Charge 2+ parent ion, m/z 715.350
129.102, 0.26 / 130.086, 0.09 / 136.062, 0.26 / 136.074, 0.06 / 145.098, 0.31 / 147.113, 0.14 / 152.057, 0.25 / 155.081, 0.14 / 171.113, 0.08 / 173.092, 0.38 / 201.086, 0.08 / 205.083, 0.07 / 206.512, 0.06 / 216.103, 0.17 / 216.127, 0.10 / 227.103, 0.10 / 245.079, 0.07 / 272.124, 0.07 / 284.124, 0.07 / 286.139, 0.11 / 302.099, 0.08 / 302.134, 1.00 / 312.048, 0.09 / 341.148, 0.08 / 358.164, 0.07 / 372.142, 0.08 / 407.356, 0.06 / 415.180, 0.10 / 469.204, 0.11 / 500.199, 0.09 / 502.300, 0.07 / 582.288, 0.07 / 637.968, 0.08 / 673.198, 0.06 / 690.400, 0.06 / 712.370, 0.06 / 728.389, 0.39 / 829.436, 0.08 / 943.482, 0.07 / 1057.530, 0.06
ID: TAEANNTPENQIK 99%
PTMs: none
Molecular formula: C58H96N18O24
Theoretical neutral mass: 1428.6845 Da
Share of listed intensity explained: 63%
Bonds covered: 8 of 12
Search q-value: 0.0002
Measured neutral mass: 1428.685 Da
Fragment matches: 129.102 -> y1-H2O | 130.086 -> y1-NH3 | 145.098 -> a2 | 147.113 -> y1 | 155.081 -> b2-H2O | 173.092 -> b2 | 201.086 -> internal AE | 227.103 -> internal PE | 272.124 -> internal AEA | 284.124 -> b3-H2O | 302.134 -> b3 | 341.148 -> internal PEN | 469.204 -> b5-H2O | 502.300 -> y4 | 582.288 -> internal PENQI | 728.389 -> y6 | 829.436 -> y7 | 943.482 -> y8 | 1057.530 -> y9

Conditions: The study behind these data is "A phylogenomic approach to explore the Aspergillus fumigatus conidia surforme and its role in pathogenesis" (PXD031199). Sample details: material: conidial surface peptides (trypsin shaving); medium: potato dextrose agar. The proteins underwent trypsin digestion. Mass spectrometer used: Q Exactive HF.